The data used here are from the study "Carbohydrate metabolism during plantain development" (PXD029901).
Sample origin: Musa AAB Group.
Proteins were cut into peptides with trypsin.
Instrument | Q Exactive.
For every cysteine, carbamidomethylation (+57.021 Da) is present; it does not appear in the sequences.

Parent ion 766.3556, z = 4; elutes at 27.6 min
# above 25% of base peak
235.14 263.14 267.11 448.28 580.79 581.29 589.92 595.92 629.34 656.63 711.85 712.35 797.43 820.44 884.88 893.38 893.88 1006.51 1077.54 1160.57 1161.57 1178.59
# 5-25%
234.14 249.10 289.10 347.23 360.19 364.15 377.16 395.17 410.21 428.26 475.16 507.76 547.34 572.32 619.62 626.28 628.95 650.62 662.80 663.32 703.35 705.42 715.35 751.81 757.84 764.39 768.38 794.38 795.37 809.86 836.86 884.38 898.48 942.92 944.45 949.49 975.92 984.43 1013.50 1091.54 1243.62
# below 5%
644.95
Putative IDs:
1. EHGAPEDDNRHAGDLGNVTAGEDGTVTISK (confidence 90%)
Modifications: none; Chemical formula: C124H196N40O51; Monoisotopic mass: 3061.3973 Da; Precursor mass error: -1.3 ppm; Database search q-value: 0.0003; Residues whose order the peaks leave open: E1-H2, G3-A4, P5-N17, G24-T25, S29-K30
Fragment matches:
234.14 y2
249.10 b2-H2O
267.11 b2
347.23 y3
377.16 b4-H2O
395.17 b4
448.28 y4
547.34 y5
580.79 y12-H2O(2+)
581.29 y12-NH3(2+)
595.92 b17(3+)
628.95 b18(3+)
705.42 y7
820.44 y8
884.38 b17-H2O(2+)
884.88 b17-H2O(2+) 13C
893.38 b17(2+)
893.88 b17(2+) 13C
942.92 b18(2+)
949.49 y9
984.43 b19-H2O(2+)
1006.51 y10
1077.54 y11
1160.57 y12-H2O
1161.57 y12-NH3
1178.59 y12